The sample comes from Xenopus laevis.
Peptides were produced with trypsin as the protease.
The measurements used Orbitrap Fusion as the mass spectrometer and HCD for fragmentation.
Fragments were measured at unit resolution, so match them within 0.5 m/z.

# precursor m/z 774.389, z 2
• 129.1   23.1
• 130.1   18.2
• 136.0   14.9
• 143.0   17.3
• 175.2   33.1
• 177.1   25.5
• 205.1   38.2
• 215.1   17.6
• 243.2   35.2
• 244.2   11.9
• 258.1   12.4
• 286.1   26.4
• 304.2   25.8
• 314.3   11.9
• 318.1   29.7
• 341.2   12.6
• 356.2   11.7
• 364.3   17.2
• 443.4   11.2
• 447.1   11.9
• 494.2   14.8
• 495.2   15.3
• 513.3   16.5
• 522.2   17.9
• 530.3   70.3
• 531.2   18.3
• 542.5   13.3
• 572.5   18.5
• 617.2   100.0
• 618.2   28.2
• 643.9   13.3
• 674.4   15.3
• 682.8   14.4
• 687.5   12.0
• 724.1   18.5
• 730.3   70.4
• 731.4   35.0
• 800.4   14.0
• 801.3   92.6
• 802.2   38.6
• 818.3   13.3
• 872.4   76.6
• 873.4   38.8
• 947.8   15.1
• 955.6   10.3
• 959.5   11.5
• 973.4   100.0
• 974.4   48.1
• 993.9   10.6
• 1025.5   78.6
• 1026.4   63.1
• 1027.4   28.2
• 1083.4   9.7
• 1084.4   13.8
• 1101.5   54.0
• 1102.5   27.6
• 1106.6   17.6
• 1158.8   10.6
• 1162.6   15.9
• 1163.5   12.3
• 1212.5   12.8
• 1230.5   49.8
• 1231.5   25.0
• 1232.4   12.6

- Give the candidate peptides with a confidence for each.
  GFIEQTAALSPEER - 99%

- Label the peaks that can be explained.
  175.2,y1
177.1,a2
205.1,b2
286.1,y2-H2O
304.2,y2
318.1,b3
447.1,b4
530.3,y4
531.2,y4 M+1
617.2,y5
618.2,y5 M+1
730.3,y6
731.4,y6 M+1
800.4,b8-H2O
801.3,y7
802.2,y7 M+1
818.3,b8
872.4,y8
873.4,y8 M+1
973.4,y9
974.4,y9 M+1
1084.4,y10-NH3
1101.5,y10
1102.5,y10 M+1
1230.5,y11
1231.5,y11 M+1

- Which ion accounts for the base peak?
  The ion y5 gives the peak at m/z 617.2; it corresponds to the last 5 residues (SPEER), charge 1+.

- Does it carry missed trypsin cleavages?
  No.

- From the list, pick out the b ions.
  b2, b3, b4 and b8.

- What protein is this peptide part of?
  Ubiquitin carboxyl-terminal hydrolase (uchl1.S, Q3B8B3), residues 116 to 129 (not unique: other genes encoding it, 2).